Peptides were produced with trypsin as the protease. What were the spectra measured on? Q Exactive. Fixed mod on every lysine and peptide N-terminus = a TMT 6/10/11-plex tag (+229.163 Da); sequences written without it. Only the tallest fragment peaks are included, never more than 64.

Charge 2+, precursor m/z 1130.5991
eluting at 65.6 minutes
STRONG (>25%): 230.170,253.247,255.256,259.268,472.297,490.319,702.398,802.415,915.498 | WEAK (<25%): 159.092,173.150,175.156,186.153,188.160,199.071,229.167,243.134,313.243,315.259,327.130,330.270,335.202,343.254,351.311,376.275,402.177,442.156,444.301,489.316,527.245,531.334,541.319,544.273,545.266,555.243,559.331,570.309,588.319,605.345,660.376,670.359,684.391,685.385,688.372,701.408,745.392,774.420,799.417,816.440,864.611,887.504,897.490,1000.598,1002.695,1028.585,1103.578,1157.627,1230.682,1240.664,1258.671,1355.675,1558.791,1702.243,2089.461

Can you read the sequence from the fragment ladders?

For precursor m/z 1130.5991 and charge 2+: neutral mass 2259.184 Da.

Here is the y series, read from the C-terminus and starting from water plus a proton (19.018):
y1 376.275: +357.257 = K(+229.16)
y2 490.319: +114.044 = N
y3 605.345: +115.026 = perhaps D
y4 702.398: +97.053 = P
y5 816.440: +114.042 = N
y7 1103.578: +287.138 = tentatively M + R, or T + W, order unknown
From the end of the y ladder to the whole peptide (MH+): 1156.61 = residues not identified by this step

The b-ion series, read from the N-terminus, with a start of 1.007 (one proton):
b1 343.254: +342.247 = L/I with the terminal +229.16
b2 472.297: +129.043 = E
b3 559.331: +87.034 = S
b4 688.372: +129.041 = E
b5 745.392: +57.020 = G
b6 802.415: +57.023 = G
b7 915.498: +113.083 = L/I
b8 1028.585: +113.087 = L/I
b9 1157.627: +129.042 = E
b10 1258.671: +101.044 = T
b12 1558.791: +300.120 = tentatively H + Y, or N + W, order unknown

b 1258.671 plus y 816.440 differs from the neutral mass plus two protons by 186.09 = W

Sequence with mass gaps: LESEGGLLETWNP(115.026 Da)NK. Each L may be isoleucine.

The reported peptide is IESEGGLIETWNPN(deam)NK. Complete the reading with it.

115.026 Da is N(deam), whose residues add up to 115.027.
Whole peptide: calculated 2259.179 Da, measured 2259.184.

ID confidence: 99%
Peak identities:
230.170 → intact tag
490.319 → y2
802.415 → b6
915.498 → b7
702.398 → y4
472.297 → b2
376.275 → y1
343.254 → b1
887.504 → a7
315.259 → a1
605.345 → y3
688.372 → b4
1157.627 → b9
1028.585 → b8
559.331 → b3
745.392 → b5
660.376 → a4
1258.671 → b10
444.301 → a2
531.334 → a3
1240.664 → b10-H2O
684.391 → y4-H2O
159.092 → Imm-W
816.440 → y5
774.420 → a6
588.319 → y3-NH3
670.359 → b4-H2O
799.417 → y5-NH3
897.490 → b7-H2O
1103.578 → y7
327.130 → internal NPN(deam)
1558.791 → b12
1230.682 → a10
402.177 → internal TWN
243.134 → internal IE
541.319 → b3-H2O